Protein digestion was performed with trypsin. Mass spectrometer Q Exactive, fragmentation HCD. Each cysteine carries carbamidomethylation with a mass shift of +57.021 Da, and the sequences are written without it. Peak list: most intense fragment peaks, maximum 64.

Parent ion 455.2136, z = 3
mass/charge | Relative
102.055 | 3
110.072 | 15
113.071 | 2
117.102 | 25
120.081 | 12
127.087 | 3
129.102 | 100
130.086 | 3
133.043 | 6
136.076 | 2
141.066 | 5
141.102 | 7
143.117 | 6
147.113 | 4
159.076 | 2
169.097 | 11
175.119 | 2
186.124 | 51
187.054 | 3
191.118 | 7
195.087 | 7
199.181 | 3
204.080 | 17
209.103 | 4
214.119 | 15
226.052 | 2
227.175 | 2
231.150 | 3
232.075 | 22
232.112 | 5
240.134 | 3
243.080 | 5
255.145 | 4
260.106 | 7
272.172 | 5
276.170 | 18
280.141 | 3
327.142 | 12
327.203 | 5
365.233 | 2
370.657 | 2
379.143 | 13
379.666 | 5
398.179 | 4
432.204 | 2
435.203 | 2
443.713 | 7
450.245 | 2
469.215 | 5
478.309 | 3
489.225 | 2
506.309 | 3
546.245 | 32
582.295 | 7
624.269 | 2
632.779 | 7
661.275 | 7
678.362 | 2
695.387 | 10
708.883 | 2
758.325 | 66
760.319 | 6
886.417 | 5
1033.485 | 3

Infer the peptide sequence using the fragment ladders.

Converting the precursor at m/z 455.2136 (3+) to neutral mass gives 1362.619 Da.

From the C-terminus, the y series, with water plus one proton (19.018) as its origin:
y1 175.119: +156.101 = R
y2 272.172: +97.053 = P
y3 432.204: +160.032 = C(+57.02)
y4 489.225: +57.021 = G
y5 546.245: +57.020 = G
y6 661.275: +115.030 = D
y7 758.325: +97.050 = P
y8 886.417: +128.092 = K
y9 1033.485: +147.068 = F
Step from the last y ion to MH+: 330.14 = a gap, left open

Combined: <gap 330.14>FKPDGGCPR. These steps give only the mass of each gap.

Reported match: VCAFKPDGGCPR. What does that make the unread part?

VC[Carbamidomethyl]A accounts for the 330.14 gap (calc. 330.136).
Total: 1362.617 Da calculated, 1362.619 Da from the precursor.

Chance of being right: 0.99
Fragment ions: {"immonium F": 120.08, "immonium C(cam)": 133.04, "y1": 175.12, "a2": 232.11, "y2-NH3": 255.15, "b2": 260.11, "y2": 272.17, "y7-H2O++": 370.66, "internal CAF": 379.14, "y7++": 379.67, "y3": 432.20, "y8-NH3++": 435.20, "y8++": 443.71, "y4": 489.23, "y5": 546.25, "y11-NH3++": 624.27, "y11++": 632.78, "y6": 661.28, "y7": 758.33, "y8": 886.42, "y9": 1033.49}